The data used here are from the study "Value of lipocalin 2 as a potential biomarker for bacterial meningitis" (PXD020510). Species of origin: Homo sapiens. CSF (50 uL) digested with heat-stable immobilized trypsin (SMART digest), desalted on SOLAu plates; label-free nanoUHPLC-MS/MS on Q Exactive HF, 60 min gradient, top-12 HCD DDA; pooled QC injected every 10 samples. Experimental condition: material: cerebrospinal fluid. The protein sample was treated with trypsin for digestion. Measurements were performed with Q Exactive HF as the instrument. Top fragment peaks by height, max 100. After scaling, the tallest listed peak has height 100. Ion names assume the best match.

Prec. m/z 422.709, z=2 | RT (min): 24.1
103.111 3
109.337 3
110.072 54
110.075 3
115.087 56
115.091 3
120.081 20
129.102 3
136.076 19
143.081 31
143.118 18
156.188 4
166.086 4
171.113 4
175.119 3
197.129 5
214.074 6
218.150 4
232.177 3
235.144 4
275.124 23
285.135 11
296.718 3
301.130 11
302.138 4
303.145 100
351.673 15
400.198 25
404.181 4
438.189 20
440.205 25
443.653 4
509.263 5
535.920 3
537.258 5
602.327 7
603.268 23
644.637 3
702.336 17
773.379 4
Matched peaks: y2 = 303.145, a2 = 115.087, immonium H = 110.072, b2 = 143.081, y3 = 440.205, VYH internal = 400.198, HH internal = 275.124, y4 = 603.268, immonium F = 120.081, YHH internal = 438.189, immonium Y = 136.076, AV-CO internal = 143.118, y5 = 702.336, y5²⁺ = 351.673, y2-H2O = 285.135, YH internal = 301.130, VYHH internal = 537.258, AV internal = 171.113, y1 = 166.086, y4²⁺ = 302.138, y6 = 773.379
Suggested sequence: AAVYHHF (firm, 99%)
Modified residues: none | Elemental formula: C41H53N11O9 | Theoretical neutral mass: 843.4028 Da | Explained intensity: 87% | Cleavages seen: 6 of 6 | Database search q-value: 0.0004 | Source protein: Complement C3 (C3, P01024) | Position in protein: 914-920 | Species: Homo sapiens | Cleavage: one end was not made by the enzyme | Stretches of unproven order: none